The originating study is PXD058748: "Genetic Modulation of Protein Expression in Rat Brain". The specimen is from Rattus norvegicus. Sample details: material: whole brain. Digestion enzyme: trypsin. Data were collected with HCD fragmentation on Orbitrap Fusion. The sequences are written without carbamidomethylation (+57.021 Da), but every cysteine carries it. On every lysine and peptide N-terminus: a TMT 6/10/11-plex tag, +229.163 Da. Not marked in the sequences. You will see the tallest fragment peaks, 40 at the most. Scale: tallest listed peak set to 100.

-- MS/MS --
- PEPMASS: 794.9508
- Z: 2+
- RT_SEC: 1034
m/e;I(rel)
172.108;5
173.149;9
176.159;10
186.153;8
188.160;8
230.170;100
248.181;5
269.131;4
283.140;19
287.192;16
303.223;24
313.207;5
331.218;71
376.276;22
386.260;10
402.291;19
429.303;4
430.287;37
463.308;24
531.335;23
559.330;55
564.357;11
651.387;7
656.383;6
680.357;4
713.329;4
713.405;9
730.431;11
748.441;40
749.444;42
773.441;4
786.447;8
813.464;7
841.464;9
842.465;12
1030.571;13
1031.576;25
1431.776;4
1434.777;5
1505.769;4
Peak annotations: 376.276 y1 | 463.308 y2 | 564.357 y3 | 651.387 y4 | 748.441 y5 | 1030.571 y8 | 331.218 b1 | 430.287 b2 | 559.330 b3 | 656.383 b4 | 713.405 b5 | 841.464 b6 | 730.431 y5-H2O | 303.223 a1 | 402.291 a2 | 531.335 a3 | 813.464 a6 | 283.140 PGQ internal | 230.170 intact tag
Putative peptide: TVEPGQPSTSK
Posterior probability: 0.99
Competing matches: none
Formula: C63[13C]8H119N15[15N]2O23 | Monoisotopic mass: 1587.8874 Da | Precursor error: -0.2 ppm | Explained intensity: 72% | Bonds covered: 10 of 10 | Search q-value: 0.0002 | Measured neutral mass: 1587.887 Da | Order taken from the database: none